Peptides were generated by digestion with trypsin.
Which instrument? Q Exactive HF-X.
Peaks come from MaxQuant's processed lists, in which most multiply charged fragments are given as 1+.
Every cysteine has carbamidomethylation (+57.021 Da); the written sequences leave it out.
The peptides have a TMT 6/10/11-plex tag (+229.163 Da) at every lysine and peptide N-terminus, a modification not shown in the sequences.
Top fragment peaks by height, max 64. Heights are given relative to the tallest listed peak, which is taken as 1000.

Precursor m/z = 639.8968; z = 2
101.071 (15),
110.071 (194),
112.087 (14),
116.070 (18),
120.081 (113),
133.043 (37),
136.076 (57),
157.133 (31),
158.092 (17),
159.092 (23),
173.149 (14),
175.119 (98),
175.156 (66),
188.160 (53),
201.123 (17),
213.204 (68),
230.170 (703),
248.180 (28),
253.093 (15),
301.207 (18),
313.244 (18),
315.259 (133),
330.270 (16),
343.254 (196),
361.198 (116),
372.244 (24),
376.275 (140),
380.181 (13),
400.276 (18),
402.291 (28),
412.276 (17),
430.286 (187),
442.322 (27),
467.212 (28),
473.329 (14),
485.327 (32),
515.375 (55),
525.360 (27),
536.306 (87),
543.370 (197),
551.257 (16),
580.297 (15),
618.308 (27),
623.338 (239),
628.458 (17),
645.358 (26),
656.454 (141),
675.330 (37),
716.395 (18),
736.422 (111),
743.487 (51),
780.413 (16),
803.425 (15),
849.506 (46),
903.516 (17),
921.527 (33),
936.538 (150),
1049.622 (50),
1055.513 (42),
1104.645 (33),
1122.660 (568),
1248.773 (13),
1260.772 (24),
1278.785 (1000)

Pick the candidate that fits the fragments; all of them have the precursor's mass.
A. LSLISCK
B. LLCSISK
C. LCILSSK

Option A. Ion types: b and y; matched: 12 for A, 4 for B and 4 for C.

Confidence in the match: 0.99
Annotated peaks: immonium C(cam) at 133.043 | intact tag at 230.170 | a1 at 315.259 | b1 at 343.254 | y1 at 376.275 | a2 at 402.291 | b2-H2O at 412.276 | b2 at 430.286 | a3 at 515.375 | b3-H2O at 525.360 | y2 at 536.306 | b3 at 543.370 | y3 at 623.338 | a4 at 628.458 | b4 at 656.454 | y4 at 736.422 | b5 at 743.487 | y5 at 849.506 | b6 at 903.516 | y6 at 936.538 | p at 1278.785